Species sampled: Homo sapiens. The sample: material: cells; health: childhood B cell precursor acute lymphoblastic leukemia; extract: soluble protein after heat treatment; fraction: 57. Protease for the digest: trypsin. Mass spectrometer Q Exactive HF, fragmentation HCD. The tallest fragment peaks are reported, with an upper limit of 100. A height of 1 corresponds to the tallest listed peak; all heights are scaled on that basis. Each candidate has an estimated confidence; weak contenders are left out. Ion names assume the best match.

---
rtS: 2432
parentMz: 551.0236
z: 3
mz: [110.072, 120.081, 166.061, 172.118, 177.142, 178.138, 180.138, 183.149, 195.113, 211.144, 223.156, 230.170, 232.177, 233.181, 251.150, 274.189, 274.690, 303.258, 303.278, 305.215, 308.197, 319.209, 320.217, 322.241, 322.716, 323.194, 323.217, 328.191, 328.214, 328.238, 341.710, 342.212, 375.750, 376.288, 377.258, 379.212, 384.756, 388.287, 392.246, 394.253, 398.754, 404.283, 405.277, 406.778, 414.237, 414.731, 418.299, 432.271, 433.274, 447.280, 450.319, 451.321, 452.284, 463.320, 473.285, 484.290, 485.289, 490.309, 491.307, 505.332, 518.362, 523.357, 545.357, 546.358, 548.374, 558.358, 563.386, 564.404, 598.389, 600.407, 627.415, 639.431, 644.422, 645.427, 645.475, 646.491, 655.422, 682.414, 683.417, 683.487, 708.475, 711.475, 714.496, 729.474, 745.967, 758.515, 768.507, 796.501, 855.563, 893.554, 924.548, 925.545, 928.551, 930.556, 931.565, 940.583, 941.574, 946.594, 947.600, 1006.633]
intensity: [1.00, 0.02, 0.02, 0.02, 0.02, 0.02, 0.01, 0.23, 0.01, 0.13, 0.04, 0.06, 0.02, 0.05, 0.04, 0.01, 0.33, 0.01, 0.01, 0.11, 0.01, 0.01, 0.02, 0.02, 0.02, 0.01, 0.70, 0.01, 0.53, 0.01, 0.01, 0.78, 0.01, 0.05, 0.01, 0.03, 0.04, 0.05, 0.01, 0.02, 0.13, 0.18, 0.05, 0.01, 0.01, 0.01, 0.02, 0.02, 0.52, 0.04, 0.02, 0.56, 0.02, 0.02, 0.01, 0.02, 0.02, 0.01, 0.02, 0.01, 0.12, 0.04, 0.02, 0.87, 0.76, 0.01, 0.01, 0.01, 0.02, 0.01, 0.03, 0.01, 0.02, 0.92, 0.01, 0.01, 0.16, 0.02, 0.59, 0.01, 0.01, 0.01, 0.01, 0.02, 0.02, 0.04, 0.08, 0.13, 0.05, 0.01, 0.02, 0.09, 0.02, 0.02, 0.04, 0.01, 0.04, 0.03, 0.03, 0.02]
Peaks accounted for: 110.072 is imm(H); 183.149 is int IP-CO; 195.113 is int PP; 211.144 is int IP; 223.156 is int IH-CO; 251.150 is int IH; 274.690 is y2(2+); 305.215 is cleaved tag; 308.197 is int PLP; 323.217 is y3(2+); 342.212 is b3(2+); 398.754 is b4(2+); 405.277 is a1; 433.274 is b1; 447.280 is b5(2+); 451.321 is y1; 518.362 is a2; 546.358 is b2; 548.374 is y2; 627.415 is y3-H2O; 645.427 is y3; 655.422 is a3; 683.417 is b3; 758.515 is y4; 768.507 is a4; 796.501 is b4; 855.563 is y5; 893.554 is b5; 1006.633 is b6
Top candidate: (+304.21)-QIHIPLPPK(+304.21)
Chance of being right: 0.99
Modified residues: a TMTpro tag on the N-terminus and a TMTpro tag on K9; Calculated mass: 1650.0478 Da; Bond coverage: 8 of 8; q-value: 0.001; Source protein: 26S proteasome regulatory subunit 7 (PSMC2, P35998); Protein positions: 148-156; Neutral mass: 1650.049 Da; Termini: one end was not made by the enzyme